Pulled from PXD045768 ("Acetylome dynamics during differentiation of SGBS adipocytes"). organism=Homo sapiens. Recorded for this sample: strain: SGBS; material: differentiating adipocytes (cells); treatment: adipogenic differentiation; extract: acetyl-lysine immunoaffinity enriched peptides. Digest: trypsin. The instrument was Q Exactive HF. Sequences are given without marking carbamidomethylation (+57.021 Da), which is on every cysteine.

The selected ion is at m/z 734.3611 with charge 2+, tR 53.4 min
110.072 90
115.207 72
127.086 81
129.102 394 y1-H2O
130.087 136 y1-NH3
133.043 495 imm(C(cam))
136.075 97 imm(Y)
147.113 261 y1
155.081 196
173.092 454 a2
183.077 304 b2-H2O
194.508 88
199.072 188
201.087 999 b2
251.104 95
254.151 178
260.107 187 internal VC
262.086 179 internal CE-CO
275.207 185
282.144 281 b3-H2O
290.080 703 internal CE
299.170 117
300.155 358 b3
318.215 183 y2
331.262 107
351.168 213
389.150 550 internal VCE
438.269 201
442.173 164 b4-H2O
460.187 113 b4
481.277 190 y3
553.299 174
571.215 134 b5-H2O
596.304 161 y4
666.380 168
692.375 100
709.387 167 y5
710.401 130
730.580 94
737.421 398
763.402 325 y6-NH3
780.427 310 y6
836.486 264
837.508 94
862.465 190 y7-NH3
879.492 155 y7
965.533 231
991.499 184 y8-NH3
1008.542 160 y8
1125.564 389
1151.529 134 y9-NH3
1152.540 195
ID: EAVCEVALDYK[+43.0058]K
Estimated probability: 85%
Also possible: something unlisted [15%]
Elemental formula: C63H102N16O22S | Precursor error: +0.1 ppm | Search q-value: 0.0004 | From protein: Spectrin beta chain, non-erythrocytic 1 (SPTBN1, Q01082) | Location: 2259-2270 | Residues whose order the peaks leave open: E1-A2